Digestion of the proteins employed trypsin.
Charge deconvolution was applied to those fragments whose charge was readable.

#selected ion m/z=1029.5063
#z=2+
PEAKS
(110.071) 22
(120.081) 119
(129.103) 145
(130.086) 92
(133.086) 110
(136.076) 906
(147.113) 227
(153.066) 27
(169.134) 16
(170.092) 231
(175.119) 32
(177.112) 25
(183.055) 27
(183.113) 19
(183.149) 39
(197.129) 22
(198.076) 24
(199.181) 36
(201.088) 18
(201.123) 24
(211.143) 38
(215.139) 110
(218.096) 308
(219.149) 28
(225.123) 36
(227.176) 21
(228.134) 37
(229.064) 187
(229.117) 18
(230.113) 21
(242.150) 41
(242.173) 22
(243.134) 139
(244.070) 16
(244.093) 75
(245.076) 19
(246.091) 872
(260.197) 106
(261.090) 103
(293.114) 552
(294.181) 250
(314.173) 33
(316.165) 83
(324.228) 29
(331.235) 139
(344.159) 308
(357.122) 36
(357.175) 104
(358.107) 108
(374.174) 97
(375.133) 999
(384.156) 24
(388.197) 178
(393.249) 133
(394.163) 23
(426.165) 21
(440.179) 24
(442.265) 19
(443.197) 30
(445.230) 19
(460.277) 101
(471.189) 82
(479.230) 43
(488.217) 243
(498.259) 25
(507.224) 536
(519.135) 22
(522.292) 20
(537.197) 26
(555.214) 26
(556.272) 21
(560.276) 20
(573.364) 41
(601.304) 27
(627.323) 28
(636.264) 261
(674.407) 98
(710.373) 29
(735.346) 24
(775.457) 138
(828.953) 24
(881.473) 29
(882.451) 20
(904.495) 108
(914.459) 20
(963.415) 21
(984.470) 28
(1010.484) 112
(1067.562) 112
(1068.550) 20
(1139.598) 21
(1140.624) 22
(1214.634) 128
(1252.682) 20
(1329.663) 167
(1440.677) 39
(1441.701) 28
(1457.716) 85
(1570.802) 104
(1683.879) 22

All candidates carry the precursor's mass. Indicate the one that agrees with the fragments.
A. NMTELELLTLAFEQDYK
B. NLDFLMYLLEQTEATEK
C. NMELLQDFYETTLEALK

C fits best. Counting the matched b and y ions gives 2 for A, 3 for B and 18 for C.

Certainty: 0.99
Annotated peaks: imm. F (120.081) | y1-H2O (129.103) | y1-NH3 (130.086) | imm. Y (136.076) | y1 (147.113) | int(TL-H2O) (197.129) | int(LL-CO) (199.181) | int(EA) (201.088) | int(TL) (215.139) | a2 (218.096) | int(EL-H2O) (225.123) | int(LL) (227.176) | b2-NH3 (229.064) | int(LQ) (242.150) | int(EL) (243.134) | int(QD) (244.093) | b2 (246.091) | y2 (260.197) | int(ME) (261.090) | int(YE) (293.114) | int(LEA) (314.173) | y3 (331.235) | b3-H2O (357.122) | int(LQD) (357.175) | b3-NH3 (358.107) | int(MEL) (374.174) | b3 (375.133) | int(YET) (394.163) | int(DFY) (426.165) | int(FYE) (440.179) | y4-H2O (442.265) | int(ETTL) (445.230) | y4 (460.277) | b4-NH3 (471.189) | b4 (488.217) | y5 (573.364) | b5 (601.304) | y6 (674.407) | y7 (775.457) | y8 (904.495) | y9 (1067.562) | y10 (1214.634) | y11 (1329.663) | y12-NH3 (1440.677) | y12 (1457.716) | y13 (1570.802) | y14 (1683.879)